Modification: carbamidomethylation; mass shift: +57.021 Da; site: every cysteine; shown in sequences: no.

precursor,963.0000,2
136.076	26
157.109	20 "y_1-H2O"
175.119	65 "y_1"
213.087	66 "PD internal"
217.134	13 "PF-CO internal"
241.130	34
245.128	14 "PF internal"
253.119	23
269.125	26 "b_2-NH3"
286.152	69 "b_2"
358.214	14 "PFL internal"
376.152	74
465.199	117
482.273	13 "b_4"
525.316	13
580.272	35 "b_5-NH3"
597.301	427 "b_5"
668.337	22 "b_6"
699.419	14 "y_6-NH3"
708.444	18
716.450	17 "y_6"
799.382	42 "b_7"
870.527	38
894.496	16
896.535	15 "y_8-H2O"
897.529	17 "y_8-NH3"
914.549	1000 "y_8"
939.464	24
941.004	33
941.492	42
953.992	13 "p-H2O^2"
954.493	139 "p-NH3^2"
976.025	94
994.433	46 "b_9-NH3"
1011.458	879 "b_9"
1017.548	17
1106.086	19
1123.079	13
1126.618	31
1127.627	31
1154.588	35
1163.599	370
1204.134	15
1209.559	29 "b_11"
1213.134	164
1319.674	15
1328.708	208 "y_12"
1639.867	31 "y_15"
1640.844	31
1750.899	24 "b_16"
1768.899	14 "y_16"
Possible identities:
- REPVDAMPDPTPFLLAR (0.99)
Modifications: none; Elemental formula: C86H137N23O25S; Monoisotopic mass: 1923.9877 Da; Precursor mass error: -1.2 ppm; Cleavages seen: 9 of 16; From protein: Coiled-coil domain-containing protein 92 (CCDC92, Q53HC0); Protein's organism: Homo sapiens; Observed mass: 1923.985 Da; Order taken from the database: P3-V4, P8-D9, P10-T11, P12-A16

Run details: The sample analysed here came from Homo sapiens. Fragmentation was done with HCD.